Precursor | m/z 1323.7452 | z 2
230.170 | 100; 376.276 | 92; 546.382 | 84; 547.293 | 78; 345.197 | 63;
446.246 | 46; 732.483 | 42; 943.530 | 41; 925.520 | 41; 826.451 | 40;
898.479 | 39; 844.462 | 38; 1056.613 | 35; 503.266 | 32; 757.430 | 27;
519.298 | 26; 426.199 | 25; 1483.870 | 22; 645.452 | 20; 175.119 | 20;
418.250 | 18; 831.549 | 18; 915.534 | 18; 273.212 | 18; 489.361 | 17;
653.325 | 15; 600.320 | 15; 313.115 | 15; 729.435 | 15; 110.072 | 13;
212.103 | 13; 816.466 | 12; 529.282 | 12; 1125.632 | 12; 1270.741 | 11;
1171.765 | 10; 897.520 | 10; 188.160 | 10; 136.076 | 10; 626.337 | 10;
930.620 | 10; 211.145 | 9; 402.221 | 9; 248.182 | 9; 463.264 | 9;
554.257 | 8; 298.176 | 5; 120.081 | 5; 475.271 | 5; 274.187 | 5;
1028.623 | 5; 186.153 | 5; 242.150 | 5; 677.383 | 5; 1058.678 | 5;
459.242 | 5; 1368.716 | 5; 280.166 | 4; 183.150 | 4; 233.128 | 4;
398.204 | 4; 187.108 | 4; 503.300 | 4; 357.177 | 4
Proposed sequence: unidentified

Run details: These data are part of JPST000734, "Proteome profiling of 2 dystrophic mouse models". The sample was sourced from Mus musculus. Conditions of this sample: strain: C57BL/6 background; material: tibialis anterior muscle; health: mixed: healthy and Duchenne muscular dystrophy models; multiplexed genotypes: wild type, mdx, mdx52 (3 mice each); fraction: IEF fraction 22. The sample was digested using trypsin. MS/MS on Q Exactive, fragmentation by HCD.